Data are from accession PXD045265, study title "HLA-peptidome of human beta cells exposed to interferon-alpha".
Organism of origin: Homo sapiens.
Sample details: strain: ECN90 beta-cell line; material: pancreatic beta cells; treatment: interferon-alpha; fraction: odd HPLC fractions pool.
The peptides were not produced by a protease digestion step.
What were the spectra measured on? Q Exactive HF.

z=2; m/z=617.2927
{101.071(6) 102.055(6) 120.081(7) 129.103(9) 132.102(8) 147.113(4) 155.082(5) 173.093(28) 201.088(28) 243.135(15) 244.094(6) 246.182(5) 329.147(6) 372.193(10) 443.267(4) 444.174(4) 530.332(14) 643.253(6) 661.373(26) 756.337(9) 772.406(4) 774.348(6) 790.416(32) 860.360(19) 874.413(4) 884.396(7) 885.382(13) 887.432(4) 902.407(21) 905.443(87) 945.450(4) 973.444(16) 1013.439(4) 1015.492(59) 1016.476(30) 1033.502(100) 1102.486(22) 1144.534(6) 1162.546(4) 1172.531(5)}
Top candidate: AEQDEMRLEL (almost certain, 99%)
Molecular formula: C50H84N14O20S | Theoretical neutral mass: 1232.5707 Da | Precursor error: +0.1 ppm | Intensity explained: 82% | Bond coverage: 9 of 9 | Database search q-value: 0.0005 | Species: Homo sapiens | Neutral mass: 1232.571 Da | Order not shown by the fragments: none
Annotated peaks: 101.071 is imm(Q), 102.055 is imm(E), 132.102 is y1, 173.093 is a2, 201.088 is b2, 243.135 is y2-H2O, 244.094 is int. QD, 329.147 is b3, 444.174 is b4, 530.332 is y4, 661.373 is y5, 772.406 is y6-H2O, 790.416 is y6, 860.360 is b7, 887.432 is y7-H2O, 905.443 is y7, 945.450 is a8, 973.444 is b8, 1015.492 is y8-H2O, 1016.476 is y8-NH3, 1033.502 is y8, 1102.486 is b9, 1144.534 is y9-H2O, 1162.546 is y9